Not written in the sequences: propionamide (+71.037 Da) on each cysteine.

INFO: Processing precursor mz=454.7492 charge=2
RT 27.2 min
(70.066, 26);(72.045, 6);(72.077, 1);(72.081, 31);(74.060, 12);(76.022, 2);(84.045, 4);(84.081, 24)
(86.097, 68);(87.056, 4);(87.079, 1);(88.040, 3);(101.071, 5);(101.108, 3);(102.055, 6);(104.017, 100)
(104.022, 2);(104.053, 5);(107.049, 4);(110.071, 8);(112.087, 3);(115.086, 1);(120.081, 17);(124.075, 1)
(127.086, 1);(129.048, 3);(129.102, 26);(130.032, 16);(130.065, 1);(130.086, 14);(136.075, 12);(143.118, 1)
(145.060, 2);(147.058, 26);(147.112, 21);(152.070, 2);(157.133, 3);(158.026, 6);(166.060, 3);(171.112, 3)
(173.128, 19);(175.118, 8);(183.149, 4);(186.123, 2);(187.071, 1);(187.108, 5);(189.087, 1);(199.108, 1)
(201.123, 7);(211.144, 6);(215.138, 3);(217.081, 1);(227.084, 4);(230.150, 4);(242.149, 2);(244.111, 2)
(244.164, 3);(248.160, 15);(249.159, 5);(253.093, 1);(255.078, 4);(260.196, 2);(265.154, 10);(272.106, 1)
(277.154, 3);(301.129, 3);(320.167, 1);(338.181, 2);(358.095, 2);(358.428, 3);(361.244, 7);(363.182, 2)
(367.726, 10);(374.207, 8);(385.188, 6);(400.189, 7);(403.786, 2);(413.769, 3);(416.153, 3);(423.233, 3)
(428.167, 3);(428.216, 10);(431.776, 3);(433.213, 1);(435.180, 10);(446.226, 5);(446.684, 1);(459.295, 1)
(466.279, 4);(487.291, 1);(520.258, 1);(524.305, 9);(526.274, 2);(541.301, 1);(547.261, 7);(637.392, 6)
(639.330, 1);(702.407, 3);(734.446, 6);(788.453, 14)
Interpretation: CPLYITK
Reliability: 99%
Not ruled out: none in contention
PTMs: only the fixed ones
Chemical formula: C42H69N9O11S
Theoretical neutral mass: 907.4837 Da
Cleavages seen: 6 of 6
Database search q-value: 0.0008
Protein: Dihydropyrimidinase-related protein 2 (DPYSL2, Q16555)
Protein positions: 248-254
Neutral mass: 907.484 Da
Termini: one end was not made by the enzyme
Residues the ladder does not order: none
Ions assigned:
70.066  imm(P)
74.060  imm(T)
84.081  imm(K-NH3)
86.097  imm(L/I)
101.108  imm(K)
129.102  y1-H2O
130.086  y1-NH3
136.075  imm(Y)
147.058  a1
147.112  y1
230.150  y2-H2O
244.111  a2
248.160  y2
272.106  b2
361.244  y3
367.726  y6²⁺
374.207  internal PLY
385.188  b3
487.291  internal PLYI
524.305  y4
637.392  y5
734.446  y6

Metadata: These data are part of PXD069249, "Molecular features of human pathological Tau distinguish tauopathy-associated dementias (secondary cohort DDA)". The biological source of the sample is Homo sapiens. Conditions of this sample: material: brain tissue, Brodmann area 39; extract: sarkosyl-insoluble fraction; clinical group: Pick's disease. Proteins were cut into peptides with trypsin. Note that the data were acquired on Q Exactive HF with HCD fragmentation.